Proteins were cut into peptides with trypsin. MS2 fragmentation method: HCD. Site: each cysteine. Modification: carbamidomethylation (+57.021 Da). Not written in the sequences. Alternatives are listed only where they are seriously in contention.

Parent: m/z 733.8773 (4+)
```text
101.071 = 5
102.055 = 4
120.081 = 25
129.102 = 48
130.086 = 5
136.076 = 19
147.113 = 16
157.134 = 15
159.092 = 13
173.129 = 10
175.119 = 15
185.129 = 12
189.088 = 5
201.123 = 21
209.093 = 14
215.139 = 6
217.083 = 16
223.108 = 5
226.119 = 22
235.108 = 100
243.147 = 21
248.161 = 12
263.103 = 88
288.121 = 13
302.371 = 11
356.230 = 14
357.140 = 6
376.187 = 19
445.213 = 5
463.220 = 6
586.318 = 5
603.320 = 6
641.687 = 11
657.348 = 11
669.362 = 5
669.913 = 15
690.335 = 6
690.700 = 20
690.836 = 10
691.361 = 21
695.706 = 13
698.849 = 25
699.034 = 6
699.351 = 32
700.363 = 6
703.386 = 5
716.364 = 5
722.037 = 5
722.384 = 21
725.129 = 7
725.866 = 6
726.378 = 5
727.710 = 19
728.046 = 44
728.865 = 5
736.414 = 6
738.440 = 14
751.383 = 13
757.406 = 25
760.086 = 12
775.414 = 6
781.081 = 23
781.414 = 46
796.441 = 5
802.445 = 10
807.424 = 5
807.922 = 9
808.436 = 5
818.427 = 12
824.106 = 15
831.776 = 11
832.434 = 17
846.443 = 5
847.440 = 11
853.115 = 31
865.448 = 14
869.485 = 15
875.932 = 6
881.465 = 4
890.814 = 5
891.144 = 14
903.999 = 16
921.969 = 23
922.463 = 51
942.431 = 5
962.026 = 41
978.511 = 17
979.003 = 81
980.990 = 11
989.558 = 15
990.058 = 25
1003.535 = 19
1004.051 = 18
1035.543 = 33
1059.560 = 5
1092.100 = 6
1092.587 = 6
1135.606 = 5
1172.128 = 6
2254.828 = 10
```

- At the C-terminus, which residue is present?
  K, that is, lysine.

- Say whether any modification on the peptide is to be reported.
  Modified: yes (oxidation on M9).

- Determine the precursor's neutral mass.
  Evaluating 4 × (m/z − 1.00728) gives 2931.480 Da.

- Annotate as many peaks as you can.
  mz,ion
147.113,y(1) +K
248.161,y(2) +T
669.913,y(12)^2
738.440,y(13)^2 +H
869.485,y(15)^2 +FD
962.026,y(17)^2 +GQ
641.687,y(17)^3
1035.543,y(18)^2 +M[Oxidation]
690.700,y(18)^3
1092.100,y(19)^2 +I
1135.606,y(20)^2 +S
757.406,y(20)^3
781.081,y(21)^3 +A
824.106,y(22)^3 +E
853.115,y(23)^3 +S
890.814,y(24)^3 +L
263.103,b(2) +DF
376.187,b(3) +L
463.220,b(4) +S
129.102,y(1)-18
130.086,y(1)-17
215.139,y(4)-17^2
445.213,b(4)-18
235.108,a(2)
288.121,internal SEA
101.071,imm Q
102.055,imm E
120.081,imm F
781.414,y(21)^3 M+1
891.144,y(24)^3 M+1

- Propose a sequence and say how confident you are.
  1) DFLSEASIM[Oxidation]GQFDHPNIIRLEGVVTK | almost certain, 99%

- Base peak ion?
  Ion: a(2). m/z: 235.108. Corresponds to the first 2 residues (DF), charge 1+, minus CO.

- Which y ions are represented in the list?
  y1, y2, y12, y13, y15, y17, y18, y19, y20, y21, y22, y23 and y24.

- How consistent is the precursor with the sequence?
  The calculated m/z comes out at 733.8773, for an error of 0.0 ppm.

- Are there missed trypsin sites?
  Count: 1. Location: after R19.